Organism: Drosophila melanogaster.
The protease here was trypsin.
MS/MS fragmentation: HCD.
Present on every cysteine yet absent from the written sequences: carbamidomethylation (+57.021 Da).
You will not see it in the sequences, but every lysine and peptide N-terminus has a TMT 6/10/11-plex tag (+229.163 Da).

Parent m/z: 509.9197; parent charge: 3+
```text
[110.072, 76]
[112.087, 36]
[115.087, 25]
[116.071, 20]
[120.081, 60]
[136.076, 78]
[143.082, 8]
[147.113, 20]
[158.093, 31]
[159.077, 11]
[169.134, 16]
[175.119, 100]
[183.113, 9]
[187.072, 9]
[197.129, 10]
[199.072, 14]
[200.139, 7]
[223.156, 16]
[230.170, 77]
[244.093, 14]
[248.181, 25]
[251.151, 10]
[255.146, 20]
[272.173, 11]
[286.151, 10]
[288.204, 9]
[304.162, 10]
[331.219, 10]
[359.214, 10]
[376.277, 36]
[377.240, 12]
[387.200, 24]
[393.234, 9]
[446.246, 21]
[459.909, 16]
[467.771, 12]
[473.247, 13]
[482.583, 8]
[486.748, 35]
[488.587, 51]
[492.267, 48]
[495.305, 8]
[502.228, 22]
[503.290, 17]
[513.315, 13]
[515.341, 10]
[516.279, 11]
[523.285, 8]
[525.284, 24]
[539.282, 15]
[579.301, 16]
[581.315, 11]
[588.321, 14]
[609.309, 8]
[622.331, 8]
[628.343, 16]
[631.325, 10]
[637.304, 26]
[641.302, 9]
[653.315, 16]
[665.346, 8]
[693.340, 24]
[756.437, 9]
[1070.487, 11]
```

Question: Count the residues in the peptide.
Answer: Peptide length = 10 residues.

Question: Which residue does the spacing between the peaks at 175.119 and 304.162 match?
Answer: Gap 129.043: glutamate (E), residue mass 129.043.

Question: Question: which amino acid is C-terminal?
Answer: Arginine, i.e. R.

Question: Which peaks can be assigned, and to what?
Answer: 175.119 -> y1 +R, 304.162 -> y2 +E, 377.240 -> b1 +F, 492.267 -> b2 +D, 579.301 -> b3 +S, 693.340 -> b4 +N, 539.282 -> b7^2 +LRD, 158.093 -> y1-NH3, 286.151 -> y2-H2O, 387.200 -> y3-CH4SO, 502.228 -> y4-CH4SO, 665.346 -> a4, 488.587 -> precursor-CH4SO^3, 112.087 -> imm R-NH3, 120.081 -> imm F, 230.170 -> intact tag

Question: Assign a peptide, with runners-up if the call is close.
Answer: FDSNLRDM[Oxidation]ER (confidence 99%)